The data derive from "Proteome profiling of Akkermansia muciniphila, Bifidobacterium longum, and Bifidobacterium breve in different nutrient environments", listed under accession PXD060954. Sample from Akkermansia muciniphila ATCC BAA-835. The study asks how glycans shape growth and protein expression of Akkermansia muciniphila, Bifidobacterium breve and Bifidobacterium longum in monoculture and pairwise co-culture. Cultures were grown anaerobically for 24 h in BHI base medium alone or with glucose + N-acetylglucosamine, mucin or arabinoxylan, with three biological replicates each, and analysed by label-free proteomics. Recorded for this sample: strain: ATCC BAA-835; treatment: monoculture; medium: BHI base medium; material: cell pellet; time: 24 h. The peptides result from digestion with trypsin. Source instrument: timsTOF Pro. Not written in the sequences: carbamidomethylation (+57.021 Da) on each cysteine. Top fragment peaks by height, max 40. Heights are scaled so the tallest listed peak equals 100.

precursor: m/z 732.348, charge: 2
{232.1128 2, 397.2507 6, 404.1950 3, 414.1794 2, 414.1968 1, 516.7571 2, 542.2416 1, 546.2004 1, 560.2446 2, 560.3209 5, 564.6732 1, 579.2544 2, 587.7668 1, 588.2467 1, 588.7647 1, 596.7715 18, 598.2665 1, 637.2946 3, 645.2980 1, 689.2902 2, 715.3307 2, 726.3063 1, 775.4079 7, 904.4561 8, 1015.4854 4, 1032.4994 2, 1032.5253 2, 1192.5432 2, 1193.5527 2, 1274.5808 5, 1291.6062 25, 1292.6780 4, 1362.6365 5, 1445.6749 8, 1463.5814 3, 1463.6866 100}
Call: TAVCQEQSYHLK, probability 0.99
Share of listed intensity explained: 85%
Source protein: Uncharacterized protein (Amuc_0368, B2UN01)
Termini: one end was not made by the enzyme
Stretches of unproven order: Q7-S8, H10-K12
Interpreted peaks: 397.2507 -> y3; 414.1794 -> b4-H2O; 516.7571 -> y8^2+; 542.2416 -> b5-H2O; 560.2446 -> b5; 560.3209 -> y4; 587.7668 -> y9-H2O^2+; 596.7715 -> y9^2+; 637.2946 -> y10-H2O^2+; 689.2902 -> b6; 775.4079 -> y6; 904.4561 -> y7; 1015.4854 -> y8-NH3; 1032.4994 -> y8; 1192.5432 -> y9; 1193.5527 -> y9 isotope; 1274.5808 -> y10-NH3; 1291.6062 -> y10; 1362.6365 -> y11; 1463.6866 -> precursor